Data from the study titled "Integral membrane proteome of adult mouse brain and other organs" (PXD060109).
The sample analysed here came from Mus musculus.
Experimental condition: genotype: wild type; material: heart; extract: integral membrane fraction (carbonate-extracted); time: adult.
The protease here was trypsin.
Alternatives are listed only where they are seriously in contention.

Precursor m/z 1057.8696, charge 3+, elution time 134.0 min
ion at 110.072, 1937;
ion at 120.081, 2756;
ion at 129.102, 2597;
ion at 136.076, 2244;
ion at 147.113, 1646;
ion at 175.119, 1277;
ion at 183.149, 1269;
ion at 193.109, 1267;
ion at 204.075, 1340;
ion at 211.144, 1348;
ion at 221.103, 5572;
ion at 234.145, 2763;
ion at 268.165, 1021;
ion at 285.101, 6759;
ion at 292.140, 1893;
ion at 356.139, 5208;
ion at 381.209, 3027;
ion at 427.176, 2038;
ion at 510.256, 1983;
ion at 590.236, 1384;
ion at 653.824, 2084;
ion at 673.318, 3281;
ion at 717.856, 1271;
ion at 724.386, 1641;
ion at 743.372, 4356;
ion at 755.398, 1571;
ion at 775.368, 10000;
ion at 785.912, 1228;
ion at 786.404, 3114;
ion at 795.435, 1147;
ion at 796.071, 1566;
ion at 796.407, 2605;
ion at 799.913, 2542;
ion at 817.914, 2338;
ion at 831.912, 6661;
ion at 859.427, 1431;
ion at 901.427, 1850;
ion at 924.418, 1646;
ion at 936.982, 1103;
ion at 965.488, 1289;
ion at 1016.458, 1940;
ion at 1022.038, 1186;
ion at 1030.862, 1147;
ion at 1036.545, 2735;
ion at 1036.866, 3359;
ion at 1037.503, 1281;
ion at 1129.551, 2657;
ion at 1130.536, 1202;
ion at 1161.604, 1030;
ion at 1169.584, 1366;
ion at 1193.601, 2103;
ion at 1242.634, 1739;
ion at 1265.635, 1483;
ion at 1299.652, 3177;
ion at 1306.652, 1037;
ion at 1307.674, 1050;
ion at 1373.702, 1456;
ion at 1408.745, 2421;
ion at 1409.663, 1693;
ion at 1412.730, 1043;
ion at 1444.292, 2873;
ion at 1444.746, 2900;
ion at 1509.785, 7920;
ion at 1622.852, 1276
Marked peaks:
- imm H, 110.07
- imm F, 120.08
- y1-H2O, 129.10
- imm Y, 136.08
- y1, 147.11
- internal LP-CO, 183.15
- internal LP, 211.14
- b2-CH4SO, 221.10
- y2, 234.15
- internal PLG, 268.17
- b2, 285.10
- b3-CH4SO, 292.14
- b3, 356.14
- y3, 381.21
- b4, 427.18
- y4, 510.26
- b5, 590.24
- b12++, 653.82
- y5, 673.32
- b13++, 717.86
- y13++, 755.40
- b14++, 775.37
- y6, 786.40
- b15++, 831.91
- b7, 859.43
- y7, 901.43
- b17++, 936.98
- b18++, 965.49
- y8, 1016.46
- b19++, 1022.04
- y9, 1129.55
- b11, 1169.58
- b22++, 1193.60
- y10, 1242.63
- y11, 1299.65
- b12, 1306.65
- y25++, 1408.75
- y12, 1412.73
- y13, 1509.79
- y14, 1622.85
Suggested sequence: M(ox)HAAYIRPGGVHQDLPLGLLDDIYEFSK
Chance of being right: 99%
Could also be: -
Chemical formula: C144H219N37O42S; Theoretical neutral mass: 3170.5859 Da; Mass error: +0.3 ppm; Bond coverage: 22 of 27; Protein match: NADH dehydrogenase [ubiquinone] iron-sulfur protein 2, mitochondrial (Ndufs2, Q91WD5); Position in protein: 222-249; Observed mass: 3170.587 Da